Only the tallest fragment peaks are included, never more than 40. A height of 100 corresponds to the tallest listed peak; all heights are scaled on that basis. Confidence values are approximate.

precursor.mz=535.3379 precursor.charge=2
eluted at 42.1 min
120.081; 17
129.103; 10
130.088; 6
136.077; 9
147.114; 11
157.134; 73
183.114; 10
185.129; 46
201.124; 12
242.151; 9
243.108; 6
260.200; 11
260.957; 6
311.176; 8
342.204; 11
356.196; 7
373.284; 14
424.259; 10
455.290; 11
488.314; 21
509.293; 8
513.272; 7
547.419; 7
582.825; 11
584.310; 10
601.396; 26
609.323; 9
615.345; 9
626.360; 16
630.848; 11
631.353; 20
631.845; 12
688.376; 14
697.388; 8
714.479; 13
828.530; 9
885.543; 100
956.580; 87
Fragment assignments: 147.114: y1 +K, 260.200: y2 +L, 373.284: y3 +L, 488.314: y4 +D, 601.396: y5 +L, 714.479: y6 +L, 828.530: y7 +N, 885.543: y8 +G, 956.580: y9 +A, 185.129: b2 +IA, 242.151: b3 +G, 356.196: b4 +N, 697.388: b7 +LLD, 129.103: y1-H2O, 130.088: y1-NH3, 157.134: a2, 243.108: int. AGN, 342.204: int. LLD, 455.290: int. LLDL
Shortlist:
1) IAGNLLDLLK (prob. 0.99)
Mods: none | Elemental formula: C49H88N12O14 | Monoisotopic mass: 1068.6543 Da | Error: +6.5 ppm | From protein: PmbA protein (SAMN02745219_01742, A0A1M6GI57) | Residues: 407-416 | Measured neutral mass: 1068.661 Da | Termini: one end was not made by the enzyme | Order taken from the database: none

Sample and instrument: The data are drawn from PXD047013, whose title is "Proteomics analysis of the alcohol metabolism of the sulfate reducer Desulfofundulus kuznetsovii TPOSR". Species of origin: Desulfofundulus sp. TPOSR. Sample conditions: strain: TPOSR (DSM 110707); genome: GCF_011393055.1; material: cells; treatment: lactate (20 mM) as electron donor; time: mid-exponential phase. Proteins were proteolysed with trypsin. Acquired on Orbitrap Exploris 480 with HCD.